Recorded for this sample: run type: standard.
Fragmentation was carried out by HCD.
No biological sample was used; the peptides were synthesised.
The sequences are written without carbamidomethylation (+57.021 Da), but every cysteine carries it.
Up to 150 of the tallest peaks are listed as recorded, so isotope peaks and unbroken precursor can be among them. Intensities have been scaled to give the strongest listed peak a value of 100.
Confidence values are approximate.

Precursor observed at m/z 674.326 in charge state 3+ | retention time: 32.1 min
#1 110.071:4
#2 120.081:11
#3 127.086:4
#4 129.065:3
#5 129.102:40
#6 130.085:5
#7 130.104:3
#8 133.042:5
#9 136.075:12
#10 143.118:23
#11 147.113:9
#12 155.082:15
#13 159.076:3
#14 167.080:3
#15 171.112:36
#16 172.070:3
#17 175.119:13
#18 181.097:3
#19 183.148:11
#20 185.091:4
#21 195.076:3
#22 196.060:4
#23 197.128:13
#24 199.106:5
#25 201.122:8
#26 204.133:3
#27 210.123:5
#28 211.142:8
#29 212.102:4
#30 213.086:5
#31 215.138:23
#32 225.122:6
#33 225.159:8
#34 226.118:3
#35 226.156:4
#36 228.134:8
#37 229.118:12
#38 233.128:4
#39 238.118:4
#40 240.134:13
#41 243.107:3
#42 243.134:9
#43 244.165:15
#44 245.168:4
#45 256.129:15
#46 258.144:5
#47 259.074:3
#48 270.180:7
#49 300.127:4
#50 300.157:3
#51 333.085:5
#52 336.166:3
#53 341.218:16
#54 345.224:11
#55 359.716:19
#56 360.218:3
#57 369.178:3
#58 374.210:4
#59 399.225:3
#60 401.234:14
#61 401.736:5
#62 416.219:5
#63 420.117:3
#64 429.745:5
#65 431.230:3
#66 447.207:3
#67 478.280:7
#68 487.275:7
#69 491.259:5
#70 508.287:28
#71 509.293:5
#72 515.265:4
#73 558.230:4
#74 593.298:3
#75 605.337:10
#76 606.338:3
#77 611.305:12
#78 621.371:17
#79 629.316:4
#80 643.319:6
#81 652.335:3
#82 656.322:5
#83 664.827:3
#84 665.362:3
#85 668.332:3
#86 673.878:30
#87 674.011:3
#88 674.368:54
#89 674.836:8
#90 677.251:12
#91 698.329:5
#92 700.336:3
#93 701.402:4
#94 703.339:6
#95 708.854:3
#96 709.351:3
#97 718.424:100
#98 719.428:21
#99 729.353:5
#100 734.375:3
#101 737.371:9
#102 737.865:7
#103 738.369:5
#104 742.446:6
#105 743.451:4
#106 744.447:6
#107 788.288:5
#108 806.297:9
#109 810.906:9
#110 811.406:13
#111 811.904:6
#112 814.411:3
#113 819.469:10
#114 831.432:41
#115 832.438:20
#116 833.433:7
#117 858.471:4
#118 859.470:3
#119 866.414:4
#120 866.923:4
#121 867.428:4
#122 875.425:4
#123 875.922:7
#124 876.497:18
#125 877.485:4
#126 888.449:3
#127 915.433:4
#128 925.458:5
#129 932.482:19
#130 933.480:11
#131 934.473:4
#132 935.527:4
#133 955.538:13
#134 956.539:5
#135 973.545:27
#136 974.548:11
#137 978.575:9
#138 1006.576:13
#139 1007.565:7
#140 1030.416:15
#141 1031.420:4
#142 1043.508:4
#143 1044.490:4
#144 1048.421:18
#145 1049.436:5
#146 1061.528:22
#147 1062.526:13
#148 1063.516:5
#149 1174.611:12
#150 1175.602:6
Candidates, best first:
  EIEKESCGDPGTPLYGIR (very high)
Mods: only the fixed ones
Chemical formula: C86H137N23O31S
Theoretical neutral mass: 2019.9572 Da
Observed mass: 2019.956 Da
Annotated peaks:
Imm-C(cam) 133.042
Imm-Y 136.075
y1 175.119
a2 215.138
b2-H2O 225.122
int PGT-H2O 238.118
b2 243.134
int PGT 256.129
int CGD 333.085
y3 345.224
y6^2 359.716
y6^2+i 360.218
int PLY 374.210
y7-H2O^2 401.234
y7-H2O^2+i 401.736
int SCGD 420.117
y8-H2O^2 429.745
int PLYG 431.230
y9^2 487.275
y4-NH3 491.259
y4 508.287
y4+i 509.293
b5-H2O 611.305
y5 621.371
b5 629.316
b6-H2O 698.329
y6-NH3 701.402
y6 718.424
y6+i 719.428
y7 819.469
y8 876.497
y9-H2O 955.538
y9-H2O+i 956.539
y9 973.545
y9+i 974.548
b9-H2O 1030.416
b9-H2O+i 1031.420
b9 1048.421